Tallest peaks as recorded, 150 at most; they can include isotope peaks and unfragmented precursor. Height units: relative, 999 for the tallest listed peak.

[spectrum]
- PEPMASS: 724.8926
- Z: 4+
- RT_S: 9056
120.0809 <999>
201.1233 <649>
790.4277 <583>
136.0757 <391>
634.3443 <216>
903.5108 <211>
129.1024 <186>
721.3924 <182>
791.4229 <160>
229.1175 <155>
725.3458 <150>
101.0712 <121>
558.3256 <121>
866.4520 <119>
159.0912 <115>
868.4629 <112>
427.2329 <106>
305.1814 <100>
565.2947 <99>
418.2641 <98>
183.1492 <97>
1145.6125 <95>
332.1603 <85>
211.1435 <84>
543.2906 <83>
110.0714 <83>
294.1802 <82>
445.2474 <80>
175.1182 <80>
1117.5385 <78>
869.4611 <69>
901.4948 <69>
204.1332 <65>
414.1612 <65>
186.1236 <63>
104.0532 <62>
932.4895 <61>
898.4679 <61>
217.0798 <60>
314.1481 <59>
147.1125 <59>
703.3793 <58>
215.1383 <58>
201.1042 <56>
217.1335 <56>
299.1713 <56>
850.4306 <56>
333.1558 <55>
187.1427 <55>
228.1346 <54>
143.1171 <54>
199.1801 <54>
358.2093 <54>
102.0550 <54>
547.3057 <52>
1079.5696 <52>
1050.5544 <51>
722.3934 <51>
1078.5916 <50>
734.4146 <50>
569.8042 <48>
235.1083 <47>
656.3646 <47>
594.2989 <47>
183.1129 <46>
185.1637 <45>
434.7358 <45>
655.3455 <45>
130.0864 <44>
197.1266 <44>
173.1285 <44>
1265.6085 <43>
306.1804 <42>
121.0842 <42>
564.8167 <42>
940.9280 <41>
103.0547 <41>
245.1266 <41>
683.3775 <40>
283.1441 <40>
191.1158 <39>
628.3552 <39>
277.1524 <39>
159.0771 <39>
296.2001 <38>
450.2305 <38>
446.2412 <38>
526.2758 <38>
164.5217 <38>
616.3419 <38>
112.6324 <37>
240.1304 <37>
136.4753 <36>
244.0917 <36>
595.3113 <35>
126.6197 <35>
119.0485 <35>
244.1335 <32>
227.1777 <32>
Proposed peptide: DIPFSIIYFPLFANLNQLGVSELTGK, probability 0.90
Chemical formula: C138H210N30O38
Calculated mass: 2895.5422 Da
Error: -0.3 ppm
Share of listed intensity explained: 63%
Bonds covered: 10 of 25
From protein: Mitochondrial glutamate carrier 2 (Slc25a18, Q9DB41)
Taxon: Mus musculus
Ions assigned: {"101.07": "immonium Q", "102.06": "immonium E", "120.08": "immonium F", "121.08": "immonium F+i", "129.10": "y1-H2O", "130.09": "y1-NH3", "136.08": "immonium Y", "147.11": "y1", "159.08": "TG internal", "183.15": "IP-CO internal", "186.12": "y2-H2O", "187.14": "LT-CO internal", "197.13": "LT-H2O internal", "201.12": "a2", "204.13": "y2", "211.14": "IP internal", "215.14": "LT internal", "217.08": "SE internal", "217.13": "PF-CO internal", "228.13": "NL internal", "229.12": "b2", "235.11": "FS internal", "245.13": "PF internal", "277.15": "IY internal", "299.17": "ANL internal", "305.18": "y3", "314.15": "PFS-H2O internal", "332.16": "PFS internal", "333.16": "FAN internal", "358.21": "IPF internal", "418.26": "y4", "446.24": "LFAN internal", "543.29": "PLFAN internal", "547.31": "y5", "558.33": "PFSII internal", "634.34": "y6", "655.35": "b6-H2O", "721.39": "PFSIIY internal", "722.39": "PFSIIY internal+i", "790.43": "y8", "903.51": "y9", "1145.61": "y11"}

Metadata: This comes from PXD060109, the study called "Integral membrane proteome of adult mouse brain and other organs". Sample from Mus musculus. Proteolytic enzyme: trypsin.